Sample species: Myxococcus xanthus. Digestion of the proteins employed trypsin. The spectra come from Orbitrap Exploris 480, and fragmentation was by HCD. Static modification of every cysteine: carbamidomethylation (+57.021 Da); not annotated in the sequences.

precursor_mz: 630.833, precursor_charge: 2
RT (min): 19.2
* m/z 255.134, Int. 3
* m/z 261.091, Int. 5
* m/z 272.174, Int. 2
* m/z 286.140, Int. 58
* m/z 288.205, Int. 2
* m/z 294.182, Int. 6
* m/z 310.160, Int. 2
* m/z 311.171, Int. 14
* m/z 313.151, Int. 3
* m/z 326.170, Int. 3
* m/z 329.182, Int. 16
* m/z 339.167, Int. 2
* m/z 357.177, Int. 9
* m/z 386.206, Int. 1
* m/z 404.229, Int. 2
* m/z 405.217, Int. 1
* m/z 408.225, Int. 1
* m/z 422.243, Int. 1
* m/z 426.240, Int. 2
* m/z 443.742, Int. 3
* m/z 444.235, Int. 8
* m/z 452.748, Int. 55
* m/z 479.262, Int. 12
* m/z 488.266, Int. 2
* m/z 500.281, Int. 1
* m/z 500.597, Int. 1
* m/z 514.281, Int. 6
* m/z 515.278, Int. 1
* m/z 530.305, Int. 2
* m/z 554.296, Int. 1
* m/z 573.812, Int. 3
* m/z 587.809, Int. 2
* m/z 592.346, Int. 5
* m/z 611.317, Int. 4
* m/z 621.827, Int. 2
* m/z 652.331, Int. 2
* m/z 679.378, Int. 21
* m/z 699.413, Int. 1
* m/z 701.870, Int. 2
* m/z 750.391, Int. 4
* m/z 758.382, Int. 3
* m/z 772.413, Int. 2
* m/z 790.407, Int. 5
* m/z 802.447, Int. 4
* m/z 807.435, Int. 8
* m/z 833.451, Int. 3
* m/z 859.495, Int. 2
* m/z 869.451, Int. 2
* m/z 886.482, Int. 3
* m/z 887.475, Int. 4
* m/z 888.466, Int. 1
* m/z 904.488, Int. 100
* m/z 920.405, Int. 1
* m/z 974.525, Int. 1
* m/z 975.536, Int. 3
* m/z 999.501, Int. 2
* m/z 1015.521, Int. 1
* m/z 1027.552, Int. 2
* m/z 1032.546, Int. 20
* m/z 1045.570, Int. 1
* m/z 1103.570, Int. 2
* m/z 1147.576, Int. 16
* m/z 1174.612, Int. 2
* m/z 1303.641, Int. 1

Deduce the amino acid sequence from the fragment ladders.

The neutral mass is 1259.651 Da for the 2+ precursor at m/z 630.833.

y fragments, read from the C-terminus, starting with one water and one proton (19.018):
y2 294.182: +275.164 = a gap that fits F + K (order open)
y3 422.243: +128.061 = Q
y4 479.262: +57.019 = G
y5 592.346: +113.084 = L/I
y6 679.378: +87.032 = S
y7 807.435: +128.057 = Q
y8 904.488: +97.053 = P
y? 1032.546: +128.058 = a gap that fits Q, or A + G (order open)
y? 1147.576: +115.030 = D
Difference between MH+ and the last y ion: 113.08 = L/I

b-ion ladder, read starting at the N-terminus, from a single proton (1.007):
b? 286.140: +285.133 = a gap that fits E + R, or V + W (order open)
b? 357.177: +71.037 = A

Joining the ladders at b 286.140 and y 1032.546: 57.02 = G

So far the sequence reads LDGAPQSLGQ[275.164 Da], with masses in place of the unread parts. I and L are not distinguished.

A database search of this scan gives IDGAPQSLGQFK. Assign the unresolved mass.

- FK: calculated 275.163, observed 275.164
Calculated mass 1259.651 Da; observed 1259.651 Da.

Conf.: confident, 99%
Peak labels: 286.14 [b_3]; 294.18 [y_2]; 313.15 [int(PQS)]; 329.18 [a_4]; 339.17 [b_4-18]; 357.18 [b_4]; 386.21 [int(QSLG)]; 404.23 [y_3-18]; 405.22 [y_3-17]; 422.24 [y_3]; 443.74 [y_8-18^2]; 444.24 [y_8-17^2]; 452.75 [y_8^2]; 479.26 [y_4]; 488.27 [y_9^2]; 592.35 [y_5]; 611.32 [int(PQSLGQ)]; 621.83 [prec-18^2]; 679.38 [y_6]; 790.41 [y_7-17]; 807.44 [y_7]; 886.48 [y_8-18]; 904.49 [y_8]; 1015.52 [y_10-17]; 1032.55 [y_10]; 1147.58 [y_11]